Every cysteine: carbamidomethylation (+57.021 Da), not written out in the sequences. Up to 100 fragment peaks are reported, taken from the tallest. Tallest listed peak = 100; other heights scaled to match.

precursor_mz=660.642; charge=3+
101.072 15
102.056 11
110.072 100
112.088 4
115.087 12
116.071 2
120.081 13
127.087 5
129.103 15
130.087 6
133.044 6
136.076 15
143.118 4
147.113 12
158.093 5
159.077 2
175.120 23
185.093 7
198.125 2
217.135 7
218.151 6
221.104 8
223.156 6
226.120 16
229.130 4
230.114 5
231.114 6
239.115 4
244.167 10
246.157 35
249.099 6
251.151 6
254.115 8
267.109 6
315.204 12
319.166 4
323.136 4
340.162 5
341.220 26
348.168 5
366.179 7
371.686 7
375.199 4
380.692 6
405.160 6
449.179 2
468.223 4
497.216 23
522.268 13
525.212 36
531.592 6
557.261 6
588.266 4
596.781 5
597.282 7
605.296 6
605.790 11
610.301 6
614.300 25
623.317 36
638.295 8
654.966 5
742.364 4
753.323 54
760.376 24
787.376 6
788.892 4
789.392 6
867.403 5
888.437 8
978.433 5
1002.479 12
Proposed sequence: [-17.0265]-QFEHLDPQNQHTFEAR 99%
PTMs: cyclisation to pyroglutamate on the N-terminus; Molecular formula: C87H122N26O28; Calculated monoisotopic mass: 1978.8922 Da; Bonds covered: 12 of 15; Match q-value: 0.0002; Protein match: Nucleobindin-1 (NUCB1, A0A3Q2KN19); Residues: 154-169; Species: Equus caballus
What each peak is:
* 175.120 = y1
* 246.157 = y2
* 375.199 = y3
* 522.268 = y4
* 623.317 = y5
* 760.376 = y6
* 380.692 = y6++
* 888.437 = y7
* 1002.479 = y8
* 614.300 = y10++
* 531.592 = y13+++
* 525.212 = b4
* 638.295 = b5
* 753.323 = b6
* 978.433 = b8
* 158.093 = y1-NH3
* 229.130 = y2-NH3
* 742.364 = y6-H2O
* 371.686 = y6-H2O++
* 557.261 = y9-NH3++
* 605.790 = y10-NH3++
* 231.114 = a2
* 497.216 = a4
* 610.301 = a5
* 654.966 = parent-NH3+++
* 198.125 = internal PQ-CO
* 221.104 = internal HT-H2O
* 223.156 = internal HL-CO
* 226.120 = internal PQ
* 239.115 = internal HT
* 249.099 = internal EH-H2O
* 251.151 = internal HL
* 267.109 = internal EH
* 340.162 = internal PQN
* 366.179 = internal HLD
* 468.223 = internal PQNQ
* 101.072 = imm(Q)
* 102.056 = imm(E)
* 110.072 = imm(H)
* 112.088 = imm(R-NH3)
* 120.081 = imm(F)

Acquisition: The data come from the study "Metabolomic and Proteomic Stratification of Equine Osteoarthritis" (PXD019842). Origin (species): Equus caballus. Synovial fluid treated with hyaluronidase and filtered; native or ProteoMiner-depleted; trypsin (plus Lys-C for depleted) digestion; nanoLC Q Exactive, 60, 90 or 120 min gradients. The sample: material: synovial fluid; extract: ProteoMiner depleted. The sample was digested using trypsin. The peptides were measured on Q Exactive.